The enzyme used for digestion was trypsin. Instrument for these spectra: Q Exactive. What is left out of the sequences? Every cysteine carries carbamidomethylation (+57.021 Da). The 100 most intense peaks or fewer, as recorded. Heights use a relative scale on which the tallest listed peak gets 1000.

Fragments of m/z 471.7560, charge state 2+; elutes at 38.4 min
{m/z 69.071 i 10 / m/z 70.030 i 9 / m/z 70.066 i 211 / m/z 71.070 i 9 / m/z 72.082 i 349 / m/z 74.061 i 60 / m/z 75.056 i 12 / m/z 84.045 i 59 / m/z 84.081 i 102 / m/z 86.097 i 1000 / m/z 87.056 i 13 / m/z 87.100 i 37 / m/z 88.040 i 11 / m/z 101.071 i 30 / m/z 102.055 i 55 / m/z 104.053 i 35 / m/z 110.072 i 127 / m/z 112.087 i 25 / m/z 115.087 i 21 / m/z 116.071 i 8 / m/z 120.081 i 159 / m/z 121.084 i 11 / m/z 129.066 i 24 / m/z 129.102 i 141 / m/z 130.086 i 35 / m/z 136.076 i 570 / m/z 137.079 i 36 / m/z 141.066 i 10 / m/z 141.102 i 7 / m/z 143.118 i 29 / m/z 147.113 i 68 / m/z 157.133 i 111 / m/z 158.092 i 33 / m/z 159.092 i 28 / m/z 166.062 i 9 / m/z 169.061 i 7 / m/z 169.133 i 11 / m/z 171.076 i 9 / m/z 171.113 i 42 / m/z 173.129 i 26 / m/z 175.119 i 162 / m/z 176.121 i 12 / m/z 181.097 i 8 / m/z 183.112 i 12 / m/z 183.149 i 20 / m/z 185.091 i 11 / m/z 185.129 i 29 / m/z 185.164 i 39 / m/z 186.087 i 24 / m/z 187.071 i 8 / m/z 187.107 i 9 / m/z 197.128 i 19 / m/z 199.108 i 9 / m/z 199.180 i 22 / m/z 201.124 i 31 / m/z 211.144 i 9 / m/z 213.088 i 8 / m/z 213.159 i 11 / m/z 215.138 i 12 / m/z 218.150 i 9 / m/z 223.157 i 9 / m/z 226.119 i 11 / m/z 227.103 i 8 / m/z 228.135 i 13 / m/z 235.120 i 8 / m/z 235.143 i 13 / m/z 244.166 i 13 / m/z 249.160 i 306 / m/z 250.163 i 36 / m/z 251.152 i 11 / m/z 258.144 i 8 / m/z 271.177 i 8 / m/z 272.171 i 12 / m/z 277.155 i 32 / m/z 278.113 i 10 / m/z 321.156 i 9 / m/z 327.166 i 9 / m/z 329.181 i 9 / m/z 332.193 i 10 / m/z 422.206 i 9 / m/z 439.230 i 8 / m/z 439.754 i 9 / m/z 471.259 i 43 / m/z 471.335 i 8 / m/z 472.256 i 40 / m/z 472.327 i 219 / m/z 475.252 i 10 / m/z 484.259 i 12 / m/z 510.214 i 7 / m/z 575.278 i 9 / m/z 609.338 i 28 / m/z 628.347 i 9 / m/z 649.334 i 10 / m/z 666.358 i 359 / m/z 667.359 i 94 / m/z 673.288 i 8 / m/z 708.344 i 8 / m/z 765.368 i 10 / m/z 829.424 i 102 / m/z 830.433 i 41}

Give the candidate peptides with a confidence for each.
LYGGLTYR
Estimated probability: 95%

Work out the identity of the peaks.
74.061 Imm-T, 86.097 Imm-L/I, 87.100 Imm-L/I isotope, 112.087 Imm-R-NH3, 136.076 Imm-Y, 137.079 Imm-Y isotope, 143.118 int. GL-CO, 158.092 y1-NH3+, 171.113 int. GL, 175.119 y1+, 176.121 y1+ isotope, 197.128 int. LT-H2O, 215.138 int. LT, 228.135 int. GGL, 249.160 a2+, 250.163 a2+ isotope, 277.155 b2+, 278.113 int. YGG, 321.156 y2-NH3+, 329.181 int. GGLT, 422.206 y3-NH3+, 439.230 y3+, 609.338 y5+, 649.334 y6-NH3+, 666.358 y6+, 667.359 y6+ isotope, 829.424 y7+, 830.433 y7+ isotope

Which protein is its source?
TonB-dependent receptor (MXAN_6044, Q1CZJ4), residues 583 to 590.

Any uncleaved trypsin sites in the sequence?
Count: 0.

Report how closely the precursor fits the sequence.
m/z (calc) = 471.7558; error = +0.4 ppm.